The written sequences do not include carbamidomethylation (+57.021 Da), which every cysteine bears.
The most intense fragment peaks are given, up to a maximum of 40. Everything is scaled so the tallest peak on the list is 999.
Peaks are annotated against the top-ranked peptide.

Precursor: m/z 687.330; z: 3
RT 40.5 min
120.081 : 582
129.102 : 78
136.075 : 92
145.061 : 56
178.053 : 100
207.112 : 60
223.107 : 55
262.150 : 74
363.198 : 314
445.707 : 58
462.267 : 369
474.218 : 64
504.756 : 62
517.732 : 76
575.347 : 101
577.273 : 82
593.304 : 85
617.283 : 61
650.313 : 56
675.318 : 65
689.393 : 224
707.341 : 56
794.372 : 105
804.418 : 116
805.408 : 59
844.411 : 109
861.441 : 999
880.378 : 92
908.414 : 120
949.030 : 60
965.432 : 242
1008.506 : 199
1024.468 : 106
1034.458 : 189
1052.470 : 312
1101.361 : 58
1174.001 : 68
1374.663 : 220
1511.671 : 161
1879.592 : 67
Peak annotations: y2 = 262.150; y3 = 363.198; y4 = 462.267; y5 = 575.347; y6 = 689.393; y7 = 804.418; y8 = 861.441; y9 = 1008.506; y9++ = 504.756; b5 = 593.304; b6 = 650.313; b7 = 707.341; b8 = 794.372; b10 = 908.414; b11 = 965.432; b12 = 1052.470; y8-NH3 = 844.411; b10-H2O++ = 445.707; b11-H2O++ = 474.218; b12-H2O = 1034.458; b12-H2O++ = 517.732; a2 = 223.107; internal-GS = 145.061; imm. F = 120.081; imm. Y = 136.075
First choice: SYRSVGGSGGGSFGDNLVTRS (confidence 99%)
Elemental formula: C85H134N28O32 | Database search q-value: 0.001 | Source protein: Prelamin-A/C (LMNA, P02545) | Residues: 625-645 | Species: Homo sapiens | Observed mass: 2058.968 Da

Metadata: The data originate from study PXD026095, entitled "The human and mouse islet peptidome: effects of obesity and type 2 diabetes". The study's record names Homo sapiens and Mus musculus. Digestion: none; peptides measured without protease treatment. Mass spectrometer: Q Exactive.